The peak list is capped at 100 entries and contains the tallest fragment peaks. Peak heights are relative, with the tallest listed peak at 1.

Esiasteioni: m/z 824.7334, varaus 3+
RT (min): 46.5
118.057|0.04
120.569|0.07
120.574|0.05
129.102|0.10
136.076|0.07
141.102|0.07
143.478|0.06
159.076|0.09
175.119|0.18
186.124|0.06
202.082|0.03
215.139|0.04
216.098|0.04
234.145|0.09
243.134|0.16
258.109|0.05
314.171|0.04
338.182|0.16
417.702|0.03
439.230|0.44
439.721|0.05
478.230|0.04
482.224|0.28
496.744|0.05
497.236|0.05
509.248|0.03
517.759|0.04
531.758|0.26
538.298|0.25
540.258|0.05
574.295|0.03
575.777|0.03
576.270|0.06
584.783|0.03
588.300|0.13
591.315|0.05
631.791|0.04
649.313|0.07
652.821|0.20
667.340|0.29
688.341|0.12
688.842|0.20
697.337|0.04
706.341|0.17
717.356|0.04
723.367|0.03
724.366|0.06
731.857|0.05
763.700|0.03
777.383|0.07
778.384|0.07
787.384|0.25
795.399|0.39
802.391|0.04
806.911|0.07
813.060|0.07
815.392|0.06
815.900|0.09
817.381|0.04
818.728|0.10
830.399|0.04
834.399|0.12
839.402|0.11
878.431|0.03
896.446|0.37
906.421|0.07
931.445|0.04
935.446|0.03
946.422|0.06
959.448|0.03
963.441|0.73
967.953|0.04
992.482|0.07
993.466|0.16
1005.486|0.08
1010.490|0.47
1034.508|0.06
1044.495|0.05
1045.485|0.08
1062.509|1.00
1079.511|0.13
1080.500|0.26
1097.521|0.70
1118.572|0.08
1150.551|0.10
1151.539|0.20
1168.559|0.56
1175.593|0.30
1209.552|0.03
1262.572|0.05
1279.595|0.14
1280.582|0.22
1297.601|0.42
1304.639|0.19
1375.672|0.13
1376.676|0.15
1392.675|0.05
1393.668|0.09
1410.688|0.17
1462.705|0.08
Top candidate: K[Carbamidomethyl]YELDQEVIEASNTQEVTYR, 65%; KYE[Carbamidomethyl]LDQEVIEASNTQEVTYR, 15%; [Carbamidomethyl]-KYELDQEVIEASNTQEVTYR, 10%
Positional isomers that this scan does not fully resolve.
Precursor neutral mass: 2471.178 Da
Fragment annotation (best match): y(1)+ at 175.119 | y(2)+ at 338.182 | y(3)+ at 439.230 | y(4)+ at 538.298 | y(5)+ at 667.340 | y(6)+ at 795.399 | y(7)+ at 896.446 | y(8)+ at 1010.490 | y(9)+ at 1097.521 | y(10)+ at 1168.559 | y(10)++ at 584.783 | y(11)+ at 1297.601 | y(12)+ at 1410.688 | b(3)+ at 478.230 | b(4)+ at 591.315 | b(5)+ at 706.341 | b(6)+ at 834.399 | b(6)++ at 417.702 | b(7)+ at 963.441 | b(7)++ at 482.224 | b(8)+ at 1062.509 | b(8)++ at 531.758 | b(9)+ at 1175.593 | b(9)++ at 588.300 | b(10)+ at 1304.639 | b(10)++ at 652.821 | b(11)+ at 1375.672 | b(11)++ at 688.341 | b(12)+ at 1462.705 | b(12)++ at 731.857 | b(14)++ at 839.402 | b(16)++ at 967.953 | y(6)-H2O+ at 777.383 | y(7)-H2O+ at 878.431 | y(7)-H2O++ at 439.721 | y(8)-H2O+ at 992.482 | y(8)-NH3+ at 993.466 | y(8)-H2O++ at 496.744 | y(8)-NH3++ at 497.236 | y(9)-H2O+ at 1079.511 | y(9)-NH3+ at 1080.500 | y(9)-H2O++ at 540.258 | y(10)-H2O+ at 1150.551 | y(10)-NH3+ at 1151.539 | y(10)-H2O++ at 575.777 | y(10)-NH3++ at 576.270 | y(11)-H2O+ at 1279.595 | y(11)-NH3+ at 1280.582 | y(12)-H2O+ at 1392.675 | y(12)-NH3+ at 1393.668 | y(12)-NH3++ at 697.337 | b(7)-NH3+ at 946.422 | b(8)-H2O+ at 1044.495 | b(8)-NH3+ at 1045.485 | b(14)-H2O++ at 830.399 | a(7)+ at 935.446 | a(8)+ at 1034.508 | p-H2O+++ at 818.728 | AS internal at 159.076 | SN internal at 202.082 | EL-CO internal at 215.139 | NT internal at 216.098 | EL internal at 243.134 | QE internal at 258.109 | IEA internal at 314.171 | imm Y at 136.076 | b(11)++ M+1 at 688.842 | b(11)+ M+1 at 1376.676

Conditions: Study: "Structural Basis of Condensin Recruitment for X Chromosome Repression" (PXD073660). Sample organism: Caenorhabditis elegans. Experimental condition: treatment: BS3 cross-linking; dose: 0.5 mM BS3; extract: in-gel trypsin digest of cross-linked bands. The protease used was trypsin. The mass spectrometer used for acquisition was Orbitrap Ascend.